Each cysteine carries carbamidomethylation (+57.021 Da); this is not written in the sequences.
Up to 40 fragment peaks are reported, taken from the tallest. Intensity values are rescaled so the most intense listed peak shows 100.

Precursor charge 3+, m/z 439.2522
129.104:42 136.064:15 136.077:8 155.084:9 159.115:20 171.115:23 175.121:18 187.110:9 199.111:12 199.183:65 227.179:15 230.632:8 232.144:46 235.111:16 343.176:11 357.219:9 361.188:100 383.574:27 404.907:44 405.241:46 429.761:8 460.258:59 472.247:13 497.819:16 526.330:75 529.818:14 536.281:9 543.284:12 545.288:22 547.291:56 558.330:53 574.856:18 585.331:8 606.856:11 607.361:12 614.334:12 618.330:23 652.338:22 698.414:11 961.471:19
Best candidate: IIKDLDASVEGR (0.99)
Formula: C56H98N16O20
Monoisotopic mass: 1314.7143 Da
Mass error: +15.5 ppm
Bond coverage: 8 of 11
Protein: Hypoxanthine phosphoribosyltransferase (hpt, A0A1D2L0M0)
Position in protein: 81-92
Organism: Brochothrix thermosphacta
Observed mass: 1314.735 Da
Fragment matches:
361.188: y3
199.183: a2
460.258: y4
547.291: y5
232.144: y2
618.330: y6
545.288: y10^2
159.115: internal SV-CO
961.471: y9
175.121: y1
227.179: b2
472.247: internal KDLD
343.176: y3-H2O
698.414: b6
536.281: y10-H2O^2
357.219: internal IKD
187.110: internal SV
230.632: y4^2

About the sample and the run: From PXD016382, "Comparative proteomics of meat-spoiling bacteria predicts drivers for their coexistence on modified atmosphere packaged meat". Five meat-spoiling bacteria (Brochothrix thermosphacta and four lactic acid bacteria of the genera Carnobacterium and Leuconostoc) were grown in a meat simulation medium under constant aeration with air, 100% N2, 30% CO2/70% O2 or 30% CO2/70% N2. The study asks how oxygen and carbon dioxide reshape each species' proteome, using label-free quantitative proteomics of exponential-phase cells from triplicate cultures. Recorded for this sample: material: bacterial cells; medium: meat simulation medium; time: exponential growth phase. The protease used was trypsin. Spectra were acquired by HCD fragmentation; the instrument was Q Exactive HF-X.